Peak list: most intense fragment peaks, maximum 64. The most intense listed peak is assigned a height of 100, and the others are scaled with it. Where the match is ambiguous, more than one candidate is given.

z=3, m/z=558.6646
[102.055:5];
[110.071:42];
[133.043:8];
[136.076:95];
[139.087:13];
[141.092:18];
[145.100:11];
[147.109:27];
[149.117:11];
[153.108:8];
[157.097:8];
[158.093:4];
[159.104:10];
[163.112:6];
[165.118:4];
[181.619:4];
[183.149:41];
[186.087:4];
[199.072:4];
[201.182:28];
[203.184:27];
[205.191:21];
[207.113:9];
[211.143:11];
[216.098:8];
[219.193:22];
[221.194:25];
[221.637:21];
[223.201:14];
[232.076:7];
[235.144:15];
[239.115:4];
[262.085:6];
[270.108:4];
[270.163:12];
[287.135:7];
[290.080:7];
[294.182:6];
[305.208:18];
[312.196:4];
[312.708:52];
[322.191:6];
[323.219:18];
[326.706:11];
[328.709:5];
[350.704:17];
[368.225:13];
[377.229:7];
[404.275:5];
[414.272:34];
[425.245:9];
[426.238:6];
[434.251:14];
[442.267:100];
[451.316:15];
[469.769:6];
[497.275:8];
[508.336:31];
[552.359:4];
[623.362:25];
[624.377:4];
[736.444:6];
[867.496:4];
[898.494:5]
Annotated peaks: y1 at 451.32, y2 at 508.34, y3 at 623.36, y4 at 736.44, b1 at 442.27, b1++ at 221.64, b2++ at 270.16, b3++ at 326.71, b4++ at 377.23, b5 at 867.50, b5++ at 434.25, b6++ at 469.77, b4-H2O++ at 368.23, b5-H2O++ at 425.25, a1 at 414.27, internal TNA at 287.14, immonium H at 110.07, cleaved tag at 305.21
Ranking:
* [iTRAQ8plex]-HPITNAIDGK[iTRAQ8plex] - 0.99
Theoretical neutral mass: 1672.9722 Da
Precursor mass error: -0.1 ppm
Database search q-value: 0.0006
Residues whose order the peaks leave open: none

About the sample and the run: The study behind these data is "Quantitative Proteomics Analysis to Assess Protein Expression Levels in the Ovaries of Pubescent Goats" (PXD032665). The sample analysed here came from Capra hircus. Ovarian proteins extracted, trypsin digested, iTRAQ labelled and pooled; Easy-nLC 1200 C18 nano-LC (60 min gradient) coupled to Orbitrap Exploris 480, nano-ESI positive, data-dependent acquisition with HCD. Digestion enzyme: trypsin.